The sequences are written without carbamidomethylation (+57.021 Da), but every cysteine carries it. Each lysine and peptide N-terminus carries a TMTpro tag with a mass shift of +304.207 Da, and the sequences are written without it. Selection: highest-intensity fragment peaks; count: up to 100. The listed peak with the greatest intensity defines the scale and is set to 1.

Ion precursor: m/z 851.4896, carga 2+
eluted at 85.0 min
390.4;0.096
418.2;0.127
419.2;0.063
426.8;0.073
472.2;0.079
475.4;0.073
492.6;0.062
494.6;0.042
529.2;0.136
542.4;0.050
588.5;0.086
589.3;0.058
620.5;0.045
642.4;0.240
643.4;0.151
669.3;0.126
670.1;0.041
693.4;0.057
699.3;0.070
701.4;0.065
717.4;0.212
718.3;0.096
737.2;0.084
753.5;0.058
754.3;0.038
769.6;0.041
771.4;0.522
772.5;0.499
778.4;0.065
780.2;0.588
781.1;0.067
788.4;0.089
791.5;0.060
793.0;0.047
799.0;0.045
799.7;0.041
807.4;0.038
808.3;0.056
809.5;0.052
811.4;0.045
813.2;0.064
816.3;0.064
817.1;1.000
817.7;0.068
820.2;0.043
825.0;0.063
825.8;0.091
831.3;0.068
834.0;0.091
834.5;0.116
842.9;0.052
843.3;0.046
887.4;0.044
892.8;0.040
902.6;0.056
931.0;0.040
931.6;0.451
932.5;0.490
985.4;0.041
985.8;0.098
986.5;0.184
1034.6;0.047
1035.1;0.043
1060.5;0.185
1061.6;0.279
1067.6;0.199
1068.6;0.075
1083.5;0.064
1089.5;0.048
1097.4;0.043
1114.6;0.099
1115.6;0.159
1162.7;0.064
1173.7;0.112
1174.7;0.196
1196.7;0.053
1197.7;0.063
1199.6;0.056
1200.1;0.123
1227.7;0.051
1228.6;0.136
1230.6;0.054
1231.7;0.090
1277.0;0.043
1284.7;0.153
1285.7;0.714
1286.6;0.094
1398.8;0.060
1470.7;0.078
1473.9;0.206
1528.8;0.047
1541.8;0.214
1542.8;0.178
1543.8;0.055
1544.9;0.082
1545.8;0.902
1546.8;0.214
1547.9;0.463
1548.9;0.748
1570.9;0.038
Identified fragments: 472.2: y4 | 529.2: y5 | 642.4: y6 | 771.4: y7 | 985.4: y9 | 1114.6: y10 | 1227.7: y11 | 1284.7: y12 | 418.2: b1 | 475.4: b2 | 588.5: b3 | 717.4: b4 | 931.6: b6 | 1060.5: b7 | 1173.7: b8 | 1230.6: b9 | 390.4: a1 | 718.3: b4 M+1
Suggested sequence: LGLEVDEIGPSLR
Confidence: 99%
Not ruled out: none
Modified residues: only the fixed ones | Calculated mass: 1700.9633 Da | Precursor error: +0.8 ppm | Share of listed intensity explained: 20% | Neutral mass: 1700.965 Da

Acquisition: Organism(s): Streptomyces formicae. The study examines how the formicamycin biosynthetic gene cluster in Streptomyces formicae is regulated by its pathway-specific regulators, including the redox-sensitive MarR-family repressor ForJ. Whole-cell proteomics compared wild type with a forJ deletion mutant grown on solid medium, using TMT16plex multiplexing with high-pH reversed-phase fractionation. Sample details: material: whole-cell biomass; medium: SFM agar; time: 5 days growth. Enzyme used for proteolysis: trypsin. MS/MS on Orbitrap Eclipse, fragmentation by CID. Fragment m/z values are accurate only to about 0.5.